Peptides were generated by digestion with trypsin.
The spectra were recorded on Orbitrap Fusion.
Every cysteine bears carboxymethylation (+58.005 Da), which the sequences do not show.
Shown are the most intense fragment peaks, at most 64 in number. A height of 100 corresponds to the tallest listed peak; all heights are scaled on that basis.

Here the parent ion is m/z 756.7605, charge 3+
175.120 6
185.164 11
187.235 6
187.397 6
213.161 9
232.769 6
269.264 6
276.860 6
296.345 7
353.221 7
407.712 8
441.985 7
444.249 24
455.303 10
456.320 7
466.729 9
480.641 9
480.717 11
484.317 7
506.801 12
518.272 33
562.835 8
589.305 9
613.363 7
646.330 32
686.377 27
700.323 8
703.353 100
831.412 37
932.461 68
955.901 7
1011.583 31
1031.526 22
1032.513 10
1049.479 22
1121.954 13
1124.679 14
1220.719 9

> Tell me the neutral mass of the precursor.
Result 2267.260 Da; calc: (m/z − 1.00728) × 3.

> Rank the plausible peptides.
VLSALQTIQGLLVTQGGAGSQAR
Assignment confidence: 99%

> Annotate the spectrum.
175.120 -> y1; 185.164 -> a2; 213.161 -> b2; 353.221 -> b4-H2O; 456.320 -> a5; 466.729 -> y10^2+; 484.317 -> b5; 518.272 -> y5; 589.305 -> y6; 646.330 -> y7; 703.353 -> y8; 831.412 -> y9; 932.461 -> y10; 1011.583 -> b10; 1031.526 -> y11; 1124.679 -> b11